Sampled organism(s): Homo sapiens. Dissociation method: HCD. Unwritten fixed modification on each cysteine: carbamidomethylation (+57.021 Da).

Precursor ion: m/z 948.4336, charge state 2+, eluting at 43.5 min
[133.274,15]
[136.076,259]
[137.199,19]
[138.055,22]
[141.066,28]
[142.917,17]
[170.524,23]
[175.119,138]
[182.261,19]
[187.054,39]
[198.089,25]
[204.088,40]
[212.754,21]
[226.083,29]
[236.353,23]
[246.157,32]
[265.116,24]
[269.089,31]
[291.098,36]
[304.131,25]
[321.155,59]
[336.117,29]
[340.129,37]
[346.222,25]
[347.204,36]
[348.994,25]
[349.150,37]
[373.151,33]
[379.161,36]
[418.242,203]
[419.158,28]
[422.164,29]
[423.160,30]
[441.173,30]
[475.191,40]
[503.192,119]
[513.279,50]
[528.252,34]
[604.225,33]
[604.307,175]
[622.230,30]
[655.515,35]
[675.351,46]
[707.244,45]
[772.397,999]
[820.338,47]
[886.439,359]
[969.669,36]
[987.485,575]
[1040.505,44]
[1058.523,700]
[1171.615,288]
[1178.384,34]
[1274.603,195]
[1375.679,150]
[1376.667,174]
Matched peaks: 136.076 [imm Y], 175.119 [y1], 226.083 [b3-H2O], 246.157 [y2], 265.116 [internal-YT], 347.204 [y3], 349.150 [internal-AGGY], 379.161 [internal-GGYT], 418.242 [y4], 604.307 [y6], 707.244 [b7-H2O], 772.397 [y8], 820.338 [b8-H2O], 886.439 [y9], 987.485 [y10], 1040.505 [y11-H2O], 1058.523 [y11], 1171.615 [y12]
Interpretation: DAGGYTCIATNPAGEATAR
Probability correct: 0.99
Elemental formula: C77H122N24O30S; Precursor mass error: +2.5 ppm; Share of listed intensity explained: 71%; Bond coverage: 10 of 18; From protein: Leucine-rich repeat and fibronectin type-III domain-containing protein 4 (LRFN4, Q6PJG9); Position in protein: 345-363; Taxon: Homo sapiens; Measured neutral mass: 1894.853 Da; Stretches of unproven order: D1-C7, P12-A13, G14-E15